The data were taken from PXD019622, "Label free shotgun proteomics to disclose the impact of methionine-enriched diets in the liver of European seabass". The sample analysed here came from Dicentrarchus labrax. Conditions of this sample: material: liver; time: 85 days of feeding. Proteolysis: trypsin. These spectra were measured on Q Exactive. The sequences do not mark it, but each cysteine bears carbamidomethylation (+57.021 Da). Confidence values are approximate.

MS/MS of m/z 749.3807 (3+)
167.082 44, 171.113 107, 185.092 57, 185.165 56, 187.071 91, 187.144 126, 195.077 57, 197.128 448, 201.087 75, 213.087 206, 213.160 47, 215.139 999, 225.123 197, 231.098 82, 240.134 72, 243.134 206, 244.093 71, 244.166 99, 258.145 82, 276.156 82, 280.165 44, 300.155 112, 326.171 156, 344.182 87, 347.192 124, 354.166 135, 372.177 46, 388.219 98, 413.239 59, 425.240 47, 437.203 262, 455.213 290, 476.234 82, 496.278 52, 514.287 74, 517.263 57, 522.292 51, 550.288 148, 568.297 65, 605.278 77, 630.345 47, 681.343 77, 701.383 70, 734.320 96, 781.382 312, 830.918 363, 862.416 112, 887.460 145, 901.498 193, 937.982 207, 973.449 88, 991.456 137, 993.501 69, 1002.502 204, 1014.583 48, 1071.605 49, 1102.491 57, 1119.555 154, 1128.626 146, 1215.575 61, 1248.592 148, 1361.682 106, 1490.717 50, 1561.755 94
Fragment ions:
y2	276.156
y3	347.192
y4	476.234
y5	605.278
y6	734.320
y7	862.416
y8	991.456
y9	1119.555
y10	1248.592
y11	1361.682
y11^2+	681.343
y12	1490.717
y13	1561.755
y13^2+	781.382
y14^2+	830.918
y15^2+	887.460
y16^2+	937.982
y17^2+	1002.502
b2	243.134
b3	372.177
y2-18	258.145
y8-18	973.449
y17-18^2+	993.501
b2-18	225.123
b3-18	354.166
b4-18	455.213
b5-18	568.297
a2	215.139
a3	344.182
internal-VA	171.113
internal-LV-28	185.165
internal-AE	201.087
internal-ET-18	213.087
internal-LV	213.160
internal-ET	231.098
internal-VAE	300.155
internal-LVAE	413.239
Sequence: EIETLVAEIEKEKEEEAEK
Confidence: 99%
Could also be: none
PTMs: none
Share of listed intensity explained: 67%
Cleavages seen: 16 of 18
From protein: Proteasome subunit alpha type (psma8, A0A8P4KKV2)
Protein positions: 226-244
Species: Dicentrarchus labrax
Measured neutral mass: 2245.120 Da
Residues the ladder does not order: E1-I2, E18-K19